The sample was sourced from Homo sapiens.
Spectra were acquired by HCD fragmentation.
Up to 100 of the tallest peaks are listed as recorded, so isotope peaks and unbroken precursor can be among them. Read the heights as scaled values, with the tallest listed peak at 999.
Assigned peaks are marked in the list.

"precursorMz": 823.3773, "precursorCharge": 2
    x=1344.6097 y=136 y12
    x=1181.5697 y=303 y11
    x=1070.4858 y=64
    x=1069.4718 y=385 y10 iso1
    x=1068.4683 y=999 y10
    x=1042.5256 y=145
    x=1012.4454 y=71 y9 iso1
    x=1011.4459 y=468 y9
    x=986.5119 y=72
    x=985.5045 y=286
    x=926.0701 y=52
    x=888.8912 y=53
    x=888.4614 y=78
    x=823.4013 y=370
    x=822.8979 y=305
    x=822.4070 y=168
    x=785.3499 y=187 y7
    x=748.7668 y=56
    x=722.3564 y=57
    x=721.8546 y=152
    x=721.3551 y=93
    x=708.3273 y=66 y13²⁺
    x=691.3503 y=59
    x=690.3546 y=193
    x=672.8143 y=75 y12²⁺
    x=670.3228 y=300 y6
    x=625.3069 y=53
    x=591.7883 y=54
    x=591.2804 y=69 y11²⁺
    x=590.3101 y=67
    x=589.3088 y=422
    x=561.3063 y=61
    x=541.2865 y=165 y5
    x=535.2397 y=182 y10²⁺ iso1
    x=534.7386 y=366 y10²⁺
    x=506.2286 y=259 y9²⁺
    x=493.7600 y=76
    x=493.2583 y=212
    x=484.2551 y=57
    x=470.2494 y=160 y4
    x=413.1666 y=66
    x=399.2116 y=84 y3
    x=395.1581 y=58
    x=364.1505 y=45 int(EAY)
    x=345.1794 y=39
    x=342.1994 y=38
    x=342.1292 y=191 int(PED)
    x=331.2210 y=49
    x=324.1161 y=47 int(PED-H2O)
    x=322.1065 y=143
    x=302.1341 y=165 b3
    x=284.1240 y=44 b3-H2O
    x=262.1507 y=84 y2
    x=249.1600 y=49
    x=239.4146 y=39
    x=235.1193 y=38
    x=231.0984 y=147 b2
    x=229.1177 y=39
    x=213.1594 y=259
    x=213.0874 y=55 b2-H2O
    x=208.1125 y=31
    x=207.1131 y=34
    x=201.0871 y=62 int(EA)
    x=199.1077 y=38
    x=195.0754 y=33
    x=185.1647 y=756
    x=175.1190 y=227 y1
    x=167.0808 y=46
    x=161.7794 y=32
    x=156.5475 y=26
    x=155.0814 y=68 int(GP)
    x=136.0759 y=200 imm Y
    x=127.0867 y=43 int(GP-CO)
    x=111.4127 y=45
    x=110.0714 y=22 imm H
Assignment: TEAYLGPEDEAAHSR
Probability correct: 0.99
Molecular formula: C69H104N20O27 | Mass error: +1.3 ppm | Share of listed intensity explained: 53% | Bond coverage: 12 of 14 | Protein: DNA-3-methyladenine glycosylase (MPG, P29372) | Position in protein: 124-138 | Protein's organism: Homo sapiens | Neutral mass: 1644.740 Da | Stretches of unproven order: T1-E2, P7-E8